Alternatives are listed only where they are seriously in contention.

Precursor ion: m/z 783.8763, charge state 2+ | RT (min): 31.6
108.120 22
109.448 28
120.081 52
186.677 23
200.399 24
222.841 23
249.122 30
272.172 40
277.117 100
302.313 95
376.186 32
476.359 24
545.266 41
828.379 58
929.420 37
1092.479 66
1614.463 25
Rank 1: FEVVYTPADGSEPR
Conf.: 0.99
Mods: none
Molecular formula: C70H103N17O24
Calculated mass: 1565.7362 Da
Matched intensity: 63%
Backbone bonds with an ion: 7 of 13
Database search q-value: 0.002
Species: Rhizopus oryzae
Fragment assignments:
  272.172 y2+ +PR
  545.266 y5+ +GSE
  828.379 y8+ +PAD
  929.420 y9+ +T
  1092.479 y10+ +Y
  277.117 b2+ +FE
  376.186 b3+ +V
  249.122 a2+
  120.081 immonium F

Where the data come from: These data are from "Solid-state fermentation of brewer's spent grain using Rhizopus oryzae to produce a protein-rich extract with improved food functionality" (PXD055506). The study's record names Hordeum vulgare and Rhizopus arrhizus. Experimental condition: treatment: solid-state fermentation with Rhizopus oryzae; material: brewer's spent grain. Enzymatic digestion was performed using trypsin. Fragmentation: HCD; instrument: Q Exactive HF.